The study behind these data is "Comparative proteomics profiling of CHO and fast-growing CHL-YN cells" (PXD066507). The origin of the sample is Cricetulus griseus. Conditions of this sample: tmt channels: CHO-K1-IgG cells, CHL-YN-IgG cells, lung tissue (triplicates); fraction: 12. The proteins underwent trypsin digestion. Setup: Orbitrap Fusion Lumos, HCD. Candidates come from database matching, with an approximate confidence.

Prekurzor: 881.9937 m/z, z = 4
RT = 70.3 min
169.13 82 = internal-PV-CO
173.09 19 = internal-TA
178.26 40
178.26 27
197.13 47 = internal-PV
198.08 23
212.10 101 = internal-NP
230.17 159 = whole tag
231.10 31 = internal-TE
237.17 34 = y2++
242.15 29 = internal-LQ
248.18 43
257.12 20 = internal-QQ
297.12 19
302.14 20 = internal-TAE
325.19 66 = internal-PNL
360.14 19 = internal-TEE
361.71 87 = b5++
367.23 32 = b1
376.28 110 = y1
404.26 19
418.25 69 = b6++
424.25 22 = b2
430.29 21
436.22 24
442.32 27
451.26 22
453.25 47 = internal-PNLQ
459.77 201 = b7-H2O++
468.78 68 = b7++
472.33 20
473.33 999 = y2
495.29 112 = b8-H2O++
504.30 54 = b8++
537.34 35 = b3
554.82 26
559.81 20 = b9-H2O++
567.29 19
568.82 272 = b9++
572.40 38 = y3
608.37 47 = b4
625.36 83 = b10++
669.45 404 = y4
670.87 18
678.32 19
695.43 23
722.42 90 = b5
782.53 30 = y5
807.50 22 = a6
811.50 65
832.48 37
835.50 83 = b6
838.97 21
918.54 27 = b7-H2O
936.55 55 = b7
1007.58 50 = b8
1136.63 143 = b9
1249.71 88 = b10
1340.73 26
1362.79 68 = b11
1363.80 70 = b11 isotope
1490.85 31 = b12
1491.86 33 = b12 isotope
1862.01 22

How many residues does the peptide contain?
Peptide length = 29 residues.

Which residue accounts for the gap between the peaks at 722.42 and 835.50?
The two peaks differ by 113.08; this matches leucine or isoleucine (L/I), residue mass 113.08.

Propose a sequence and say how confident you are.
(+229.16)-HGLANLTAELLQQGANPNLQTEEALPVPK(+229.16) (0.99)

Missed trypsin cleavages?
It has none.

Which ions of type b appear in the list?
b1, b2, b3, b4, b5, b6, b7, b8, b9, b10, b11 and b12.